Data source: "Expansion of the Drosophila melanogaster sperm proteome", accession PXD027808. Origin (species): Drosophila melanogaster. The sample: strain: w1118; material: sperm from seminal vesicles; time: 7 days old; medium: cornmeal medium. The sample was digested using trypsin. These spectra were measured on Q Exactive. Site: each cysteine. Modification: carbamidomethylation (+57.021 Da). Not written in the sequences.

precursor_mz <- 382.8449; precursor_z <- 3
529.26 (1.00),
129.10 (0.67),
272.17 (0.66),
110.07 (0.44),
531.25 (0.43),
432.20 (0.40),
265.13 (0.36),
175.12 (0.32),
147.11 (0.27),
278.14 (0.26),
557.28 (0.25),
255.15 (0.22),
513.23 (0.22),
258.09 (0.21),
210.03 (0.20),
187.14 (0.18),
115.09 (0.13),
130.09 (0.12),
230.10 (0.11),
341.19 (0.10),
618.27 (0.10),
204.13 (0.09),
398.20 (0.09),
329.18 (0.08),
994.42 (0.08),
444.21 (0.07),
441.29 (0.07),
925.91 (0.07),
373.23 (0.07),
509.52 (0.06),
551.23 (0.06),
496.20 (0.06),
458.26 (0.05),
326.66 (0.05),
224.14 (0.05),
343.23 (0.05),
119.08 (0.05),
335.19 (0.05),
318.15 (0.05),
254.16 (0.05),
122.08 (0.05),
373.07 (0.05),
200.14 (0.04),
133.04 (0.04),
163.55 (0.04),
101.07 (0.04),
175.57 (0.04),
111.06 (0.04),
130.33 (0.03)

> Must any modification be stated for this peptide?
No, nothing to report.

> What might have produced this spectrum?
KAEDSSPCPR
Estimated probability: 0.99

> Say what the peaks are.
133.04 = immonium C(cam), 175.12 = y1+, 200.14 = b2+, 230.10 = int(PC-CO), 254.16 = y2-H2O+, 255.15 = y2-NH3+, 258.09 = int(PC), 265.13 = y4++, 272.17 = y2+, 329.18 = b3+, 432.20 = y3+, 444.21 = b4+, 513.23 = b5-H2O+, 529.26 = y4+, 531.25 = b5+, 618.27 = b6+

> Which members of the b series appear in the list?
b2, b3, b4, b5 and b6.